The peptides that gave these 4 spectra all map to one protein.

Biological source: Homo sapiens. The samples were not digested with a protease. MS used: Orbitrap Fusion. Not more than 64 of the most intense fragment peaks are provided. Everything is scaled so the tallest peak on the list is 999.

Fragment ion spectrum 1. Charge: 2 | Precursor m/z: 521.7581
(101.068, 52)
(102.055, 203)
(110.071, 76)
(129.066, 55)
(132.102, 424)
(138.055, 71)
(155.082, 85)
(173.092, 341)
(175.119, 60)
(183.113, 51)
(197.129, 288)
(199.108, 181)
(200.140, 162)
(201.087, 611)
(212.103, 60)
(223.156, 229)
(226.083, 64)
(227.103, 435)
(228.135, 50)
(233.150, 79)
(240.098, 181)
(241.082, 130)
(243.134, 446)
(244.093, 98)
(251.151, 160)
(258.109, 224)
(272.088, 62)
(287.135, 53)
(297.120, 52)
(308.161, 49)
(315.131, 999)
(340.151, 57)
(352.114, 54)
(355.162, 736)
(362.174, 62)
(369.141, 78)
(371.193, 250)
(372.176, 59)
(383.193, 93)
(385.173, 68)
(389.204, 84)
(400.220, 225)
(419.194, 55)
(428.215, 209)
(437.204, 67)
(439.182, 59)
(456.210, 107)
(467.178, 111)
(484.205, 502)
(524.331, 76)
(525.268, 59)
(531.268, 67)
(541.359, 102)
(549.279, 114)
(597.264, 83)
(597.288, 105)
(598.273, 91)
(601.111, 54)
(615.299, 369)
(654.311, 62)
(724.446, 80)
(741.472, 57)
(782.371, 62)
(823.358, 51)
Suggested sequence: AENLPEQEI - 99%
Labelled peaks: 102.055 [imm E], 132.102 [y1], 173.092 [a2], 199.108 [internal PE-CO], 200.140 [internal NL-CO], 201.087 [b2], 226.083 [internal EN-H2O], 227.103 [internal PE], 228.135 [internal NL], 240.098 [internal EQ-H2O], 243.134 [y2-H2O], 244.093 [internal EN], 258.109 [internal EQ], 287.135 [a3], 297.120 [b3-H2O], 315.131 [b3], 355.162 [internal PEQ], 371.193 [y3-H2O], 372.176 [y3-NH3], 389.204 [y3], 400.220 [a4], 428.215 [b4], 484.205 [internal PEQE], 525.268 [b5], 597.288 [y5-H2O], 598.273 [y5-NH3], 615.299 [y5], 654.311 [b6], 782.371 [b7]

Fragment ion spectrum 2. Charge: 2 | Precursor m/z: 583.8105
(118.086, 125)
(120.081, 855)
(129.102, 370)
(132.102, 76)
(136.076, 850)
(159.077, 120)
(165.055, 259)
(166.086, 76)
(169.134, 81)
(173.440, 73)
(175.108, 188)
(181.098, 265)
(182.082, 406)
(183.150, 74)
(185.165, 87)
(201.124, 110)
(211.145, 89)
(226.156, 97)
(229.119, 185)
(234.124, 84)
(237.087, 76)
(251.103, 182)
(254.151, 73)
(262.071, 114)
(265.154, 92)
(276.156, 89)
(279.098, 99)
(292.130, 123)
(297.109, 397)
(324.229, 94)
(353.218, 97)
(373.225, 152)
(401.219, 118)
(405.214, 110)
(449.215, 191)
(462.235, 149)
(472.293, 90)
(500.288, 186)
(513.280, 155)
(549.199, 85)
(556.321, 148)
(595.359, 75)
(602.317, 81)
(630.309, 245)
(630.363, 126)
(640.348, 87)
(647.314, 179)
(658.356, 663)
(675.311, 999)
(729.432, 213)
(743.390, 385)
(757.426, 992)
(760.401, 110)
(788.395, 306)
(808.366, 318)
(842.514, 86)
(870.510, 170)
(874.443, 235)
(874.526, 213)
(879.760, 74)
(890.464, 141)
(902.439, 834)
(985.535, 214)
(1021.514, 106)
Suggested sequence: KEFGPVVIDY - 99%
Labelled peaks: 120.081 [imm F], 136.076 [imm Y], 182.082 [y1], 254.151 [internal GPV], 279.098 [y2-H2O], 297.109 [y2], 353.218 [internal GPVV], 401.219 [internal FGPV], 405.214 [b3], 462.235 [b4], 630.363 [a6], 640.348 [b6-H2O], 658.356 [b6], 729.432 [a7], 757.426 [b7], 842.514 [a8], 870.510 [b8], 985.535 [b9]

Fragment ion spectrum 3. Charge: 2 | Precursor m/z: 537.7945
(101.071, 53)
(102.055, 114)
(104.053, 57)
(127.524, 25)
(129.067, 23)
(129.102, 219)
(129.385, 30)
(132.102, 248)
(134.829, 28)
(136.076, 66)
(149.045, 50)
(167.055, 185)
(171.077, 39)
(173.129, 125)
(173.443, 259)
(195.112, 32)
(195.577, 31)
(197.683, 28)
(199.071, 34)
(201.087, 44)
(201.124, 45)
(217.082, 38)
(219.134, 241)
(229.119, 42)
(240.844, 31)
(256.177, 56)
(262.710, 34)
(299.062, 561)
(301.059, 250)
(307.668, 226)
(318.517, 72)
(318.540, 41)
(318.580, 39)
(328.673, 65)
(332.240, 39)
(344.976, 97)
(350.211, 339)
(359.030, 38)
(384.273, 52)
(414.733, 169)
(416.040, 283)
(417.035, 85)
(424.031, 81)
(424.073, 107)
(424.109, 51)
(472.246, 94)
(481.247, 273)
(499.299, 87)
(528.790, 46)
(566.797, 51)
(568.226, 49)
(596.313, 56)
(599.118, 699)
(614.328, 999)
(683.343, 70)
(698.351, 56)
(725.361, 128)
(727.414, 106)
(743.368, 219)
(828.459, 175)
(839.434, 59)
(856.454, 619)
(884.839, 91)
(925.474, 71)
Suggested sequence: RVKDDIESL - 99%
Labelled peaks: 102.055 [imm E], 132.102 [y1], 201.124 [y2-H2O], 219.134 [y2], 256.177 [b2], 307.668 [b5²⁺], 384.273 [b3], 472.246 [b8²⁺], 499.299 [b4], 528.790 [prec-H2O²⁺], 596.313 [b5-H2O], 614.328 [b5], 727.414 [b6], 828.459 [a7], 839.434 [b7-NH3], 856.454 [b7], 925.474 [b8-H2O]

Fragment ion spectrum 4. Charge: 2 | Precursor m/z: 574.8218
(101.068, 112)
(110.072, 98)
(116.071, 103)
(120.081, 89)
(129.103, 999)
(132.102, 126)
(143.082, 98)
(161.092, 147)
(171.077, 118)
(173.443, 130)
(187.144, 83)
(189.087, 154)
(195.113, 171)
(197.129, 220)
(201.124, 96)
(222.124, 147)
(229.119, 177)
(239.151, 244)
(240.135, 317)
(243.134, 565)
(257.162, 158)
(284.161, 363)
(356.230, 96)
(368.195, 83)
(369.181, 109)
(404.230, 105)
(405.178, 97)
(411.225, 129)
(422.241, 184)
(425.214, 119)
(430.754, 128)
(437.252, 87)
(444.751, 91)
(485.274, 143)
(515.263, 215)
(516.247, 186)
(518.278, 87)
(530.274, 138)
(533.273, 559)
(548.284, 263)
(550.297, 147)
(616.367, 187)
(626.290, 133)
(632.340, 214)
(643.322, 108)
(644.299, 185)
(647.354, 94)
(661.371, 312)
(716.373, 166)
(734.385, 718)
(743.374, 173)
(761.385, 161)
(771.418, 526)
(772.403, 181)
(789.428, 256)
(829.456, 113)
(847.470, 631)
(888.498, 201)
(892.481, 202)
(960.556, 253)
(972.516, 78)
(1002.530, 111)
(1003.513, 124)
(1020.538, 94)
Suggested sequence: KQFEKQVEL - 99%
Labelled peaks: 120.081 [imm F], 132.102 [y1], 239.151 [b2-H2O], 240.135 [b2-NH3], 243.134 [y2-H2O], 257.162 [b2], 356.230 [internal KQV], 404.230 [b3], 405.178 [internal QFE], 444.751 [b7²⁺], 485.274 [internal EKQV], 515.263 [b4-H2O], 516.247 [b4-NH3], 533.273 [b4], 616.367 [y5], 661.371 [b5], 771.418 [b6-H2O], 772.403 [b6-NH3], 789.428 [b6], 888.498 [b7], 892.481 [y7], 1002.530 [y8-H2O], 1003.513 [y8-NH3], 1020.538 [y8]

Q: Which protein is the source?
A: Cytoplasmic dynein 1 heavy chain 1 (DYNC1H1, Q14204).